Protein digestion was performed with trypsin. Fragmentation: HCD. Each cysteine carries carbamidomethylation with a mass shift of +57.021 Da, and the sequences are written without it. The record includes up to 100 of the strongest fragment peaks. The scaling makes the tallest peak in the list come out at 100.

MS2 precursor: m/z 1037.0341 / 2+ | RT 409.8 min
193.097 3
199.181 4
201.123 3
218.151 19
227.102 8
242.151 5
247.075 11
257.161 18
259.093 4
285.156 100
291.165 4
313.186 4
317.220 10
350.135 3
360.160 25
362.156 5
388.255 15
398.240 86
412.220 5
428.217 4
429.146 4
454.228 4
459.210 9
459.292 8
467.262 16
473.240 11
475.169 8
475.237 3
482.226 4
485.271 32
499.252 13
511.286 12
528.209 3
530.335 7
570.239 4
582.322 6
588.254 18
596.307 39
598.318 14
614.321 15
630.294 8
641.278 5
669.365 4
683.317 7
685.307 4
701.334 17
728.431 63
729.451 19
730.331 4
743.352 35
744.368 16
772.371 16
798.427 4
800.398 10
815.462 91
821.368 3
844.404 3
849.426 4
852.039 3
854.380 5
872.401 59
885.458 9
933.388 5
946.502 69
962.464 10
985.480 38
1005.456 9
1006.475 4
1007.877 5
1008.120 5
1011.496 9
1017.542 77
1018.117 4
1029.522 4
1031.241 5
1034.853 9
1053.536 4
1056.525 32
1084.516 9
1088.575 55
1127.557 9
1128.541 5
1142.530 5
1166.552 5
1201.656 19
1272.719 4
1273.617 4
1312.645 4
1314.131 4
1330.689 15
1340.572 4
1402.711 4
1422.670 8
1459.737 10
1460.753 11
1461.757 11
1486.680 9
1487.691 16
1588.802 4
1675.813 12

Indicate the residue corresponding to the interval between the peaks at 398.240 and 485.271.
The gap is 87.031, which matches serine (S), residue mass 87.032.

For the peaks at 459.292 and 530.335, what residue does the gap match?
Delta = 71.043; match: alanine (A) (residue mass 71.037).

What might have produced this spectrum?
1. [+43.0058]-GAILSEEELAAMSPTAAAVAK [high]

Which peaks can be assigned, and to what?
201.123 (y2-NH3), 218.151 (y2), 242.151 (internal AAV), 257.161 (a3), 259.093 (internal EE), 285.156 (b3), 313.186 (internal AAAV), 317.220 (y3), 388.255 (y4), 398.240 (b4), 412.220 (internal PTAAA), 459.210 (internal LSEE), 459.292 (y5), 467.262 (b5-H2O), 475.169 (internal SEEE), 485.271 (b5), 511.286 (internal PTAAAV), 530.335 (y6), 596.307 (b6-H2O), 614.321 (b6), 728.431 (y8), 743.352 (b7), 798.427 (y9-NH3), 815.462 (y9), 844.404 (a8), 854.380 (b8-H2O), 872.401 (b8), 946.502 (y10), 985.480 (b9), 1017.542 (y11), 1056.525 (b10), 1088.575 (y12), 1127.557 (b11), 1201.656 (y13), 1330.689 (y14), 1459.737 (y15), 1588.802 (y16), 1675.813 (y17)

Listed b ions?
b3, b4, b5, b6, b7, b8, b9, b10 and b11.

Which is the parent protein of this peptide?
Nucleoprotein TPR (TPR, P12270), residues 367 to 387.

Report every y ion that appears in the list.
y2, y3, y4, y5, y6, y8, y9, y10, y11, y12, y13, y14, y15, y16 and y17.

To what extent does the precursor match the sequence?
Theoretical m/z = 1037.0303, thus error = +3.7 ppm.